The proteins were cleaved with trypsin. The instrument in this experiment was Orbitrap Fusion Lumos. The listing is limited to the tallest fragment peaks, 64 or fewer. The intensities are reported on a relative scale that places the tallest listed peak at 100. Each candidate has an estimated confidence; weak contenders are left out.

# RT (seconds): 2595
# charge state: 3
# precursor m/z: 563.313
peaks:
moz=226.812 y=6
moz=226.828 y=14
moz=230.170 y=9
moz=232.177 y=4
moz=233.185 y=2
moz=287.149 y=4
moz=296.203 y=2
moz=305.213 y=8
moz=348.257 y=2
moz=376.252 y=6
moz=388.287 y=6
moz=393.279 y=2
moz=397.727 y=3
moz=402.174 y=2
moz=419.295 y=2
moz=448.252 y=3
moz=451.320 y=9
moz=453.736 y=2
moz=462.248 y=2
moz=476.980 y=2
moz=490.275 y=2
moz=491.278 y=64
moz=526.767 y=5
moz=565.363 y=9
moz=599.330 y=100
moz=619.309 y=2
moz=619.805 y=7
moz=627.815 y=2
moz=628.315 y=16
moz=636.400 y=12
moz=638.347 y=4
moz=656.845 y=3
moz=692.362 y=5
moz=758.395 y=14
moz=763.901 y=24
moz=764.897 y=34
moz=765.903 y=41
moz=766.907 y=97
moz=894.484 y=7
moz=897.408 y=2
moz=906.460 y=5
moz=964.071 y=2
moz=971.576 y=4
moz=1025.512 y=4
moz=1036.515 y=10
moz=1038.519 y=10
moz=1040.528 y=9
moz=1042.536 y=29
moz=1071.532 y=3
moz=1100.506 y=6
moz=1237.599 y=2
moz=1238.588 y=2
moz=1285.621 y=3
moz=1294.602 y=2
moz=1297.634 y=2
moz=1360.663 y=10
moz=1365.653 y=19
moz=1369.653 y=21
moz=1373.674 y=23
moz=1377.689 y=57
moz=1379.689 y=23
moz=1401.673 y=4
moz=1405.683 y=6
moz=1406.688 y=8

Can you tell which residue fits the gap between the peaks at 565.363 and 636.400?
The two peaks differ by 71.037; this matches alanine (A), residue mass 71.037.

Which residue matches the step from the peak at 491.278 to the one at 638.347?
Between the peaks lies a gap of 147.069, matching phenylalanine (F), for which the residue mass is 147.068.

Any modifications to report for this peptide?
The answer is yes: a TMTpro tag on the N-terminus and a TMTpro tag on K9.

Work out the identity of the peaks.
y1+ +K(+304.21) at 451.320 | y2+ +N at 565.363 | y3+ +A at 636.400 | y5+ +EE at 894.484 | y7++ +FR at 599.330 | y8++ +D at 656.845 | b1+ +(+304.21)-A at 376.252 | b2+ +D at 491.278 | b3+ +F at 638.347 | b4++ +R at 397.727 | b5++ +E at 462.248 | b6++ +E at 526.767 | b8++ +AN at 619.309 | b5-NH3+ at 906.460 | b5-NH3++ at 453.736 | a1+ at 348.257 | tag ion at 305.213

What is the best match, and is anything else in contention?
1) (+304.21)-ADFREEANK(+304.21), probability 99%

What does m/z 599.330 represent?
The ion at m/z 599.330 is y7++, corresponding to the last 7 residues (FREEANK), charge 2+.

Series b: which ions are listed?
b1, b2, b3, b4, b5, b6 and b8.

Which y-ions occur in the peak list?
y1, y2, y3, y5, y7 and y8.

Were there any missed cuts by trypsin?
Missed sites: 1, after R4.